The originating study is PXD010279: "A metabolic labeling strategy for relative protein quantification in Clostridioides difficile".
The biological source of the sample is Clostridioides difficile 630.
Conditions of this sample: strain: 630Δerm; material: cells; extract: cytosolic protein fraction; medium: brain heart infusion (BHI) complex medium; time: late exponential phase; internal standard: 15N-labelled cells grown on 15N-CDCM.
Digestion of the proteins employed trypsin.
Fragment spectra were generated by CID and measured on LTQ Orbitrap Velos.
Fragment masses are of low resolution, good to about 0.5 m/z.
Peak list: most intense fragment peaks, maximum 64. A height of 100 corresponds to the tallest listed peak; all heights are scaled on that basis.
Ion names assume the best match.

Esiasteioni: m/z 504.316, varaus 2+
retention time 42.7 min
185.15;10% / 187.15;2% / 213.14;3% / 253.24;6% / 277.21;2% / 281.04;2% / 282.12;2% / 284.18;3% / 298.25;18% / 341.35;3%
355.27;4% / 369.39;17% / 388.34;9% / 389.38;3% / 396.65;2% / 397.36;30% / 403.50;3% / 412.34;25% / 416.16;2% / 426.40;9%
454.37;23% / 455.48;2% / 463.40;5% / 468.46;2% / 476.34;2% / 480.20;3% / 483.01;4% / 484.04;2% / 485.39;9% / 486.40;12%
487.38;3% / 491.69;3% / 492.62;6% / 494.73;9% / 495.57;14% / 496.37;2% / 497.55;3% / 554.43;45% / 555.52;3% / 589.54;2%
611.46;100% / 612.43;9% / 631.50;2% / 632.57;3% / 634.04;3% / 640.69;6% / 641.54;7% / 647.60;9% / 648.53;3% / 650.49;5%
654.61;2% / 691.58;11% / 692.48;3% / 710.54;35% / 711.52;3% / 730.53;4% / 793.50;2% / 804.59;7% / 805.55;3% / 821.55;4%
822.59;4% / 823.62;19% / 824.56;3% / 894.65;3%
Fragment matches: b2 = 185.15, y2-17 = 187.15, b3 = 298.25, a4 = 369.39, b4 = 397.36, y9^2 = 412.34, a5 = 426.40, b5 = 454.37, b5 isotope = 455.48, precursor-18^2 = 495.57, y6 = 554.43, y6 isotope = 555.52, y7 = 611.46, y7 isotope = 612.43, b7 = 648.53, y8 = 710.54, y8 isotope = 711.52, b9 = 804.59, y9 = 823.62, y9 isotope = 824.56, y10 = 894.65
Putative peptide: IALVGPPGVGK (confident)
Elemental formula: C47H82N12O12 | Matched intensity: 68% | Backbone bonds with an ion: 7 of 10 | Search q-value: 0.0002 | Protein match: Flagellar biosynthesis protein FlhF (flhF, Q18D08) | Position in protein: 146-156 | Species: Clostridioides difficile | Measured neutral mass: 1006.617 Da | Residues the ladder does not order: G8-V9, G10-K11